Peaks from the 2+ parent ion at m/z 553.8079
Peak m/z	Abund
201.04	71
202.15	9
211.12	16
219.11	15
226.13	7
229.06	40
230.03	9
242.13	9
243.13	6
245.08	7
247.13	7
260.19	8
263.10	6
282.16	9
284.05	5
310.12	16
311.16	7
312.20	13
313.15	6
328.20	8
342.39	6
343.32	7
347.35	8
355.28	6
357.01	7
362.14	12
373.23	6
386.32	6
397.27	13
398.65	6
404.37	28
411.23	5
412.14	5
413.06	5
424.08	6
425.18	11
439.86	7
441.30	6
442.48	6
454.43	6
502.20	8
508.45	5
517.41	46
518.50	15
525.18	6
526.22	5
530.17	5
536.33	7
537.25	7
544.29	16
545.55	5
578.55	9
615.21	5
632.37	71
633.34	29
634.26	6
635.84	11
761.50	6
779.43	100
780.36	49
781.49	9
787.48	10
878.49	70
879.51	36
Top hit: EVVFDIGSLK
Estimated confidence: 0.99
Mods: none
Elemental formula: C51H83N11O16
Theoretical neutral mass: 1105.6019 Da
Matched intensity: 66%
Bond coverage: 7 of 9
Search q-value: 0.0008
Observed mass: 1105.601 Da
Cleavage: one end was not made by the enzyme
Interpreted peaks:
mz,ion
260.19,y2
347.35,y3
404.37,y4
517.41,y5
632.37,y6
779.43,y7
878.49,y8
439.86,y8++
229.06,b2
328.20,b3
242.13,y2-H2O
386.32,y4-H2O
761.50,y7-H2O
211.12,b2-H2O
310.12,b3-H2O
201.04,a2
518.50,y5 isotope
633.34,y6 isotope
780.36,y7 isotope
879.51,y8 isotope

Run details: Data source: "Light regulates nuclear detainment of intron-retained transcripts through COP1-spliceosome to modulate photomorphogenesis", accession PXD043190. The sample was taken from Arabidopsis thaliana. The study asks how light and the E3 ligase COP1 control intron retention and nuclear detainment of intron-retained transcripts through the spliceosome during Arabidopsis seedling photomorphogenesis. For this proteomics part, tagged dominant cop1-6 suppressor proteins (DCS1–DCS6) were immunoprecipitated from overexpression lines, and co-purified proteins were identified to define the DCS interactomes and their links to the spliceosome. Sample details: genotype: DCS6 overexpression (YFP tag); treatment: immunoprecipitation bait DCS6 (YFP tag). Digestion protease: trypsin. Spectra from Orbitrap Fusion, fragmentation method HCD. The fragment scans are low resolution (about ±0.5 m/z).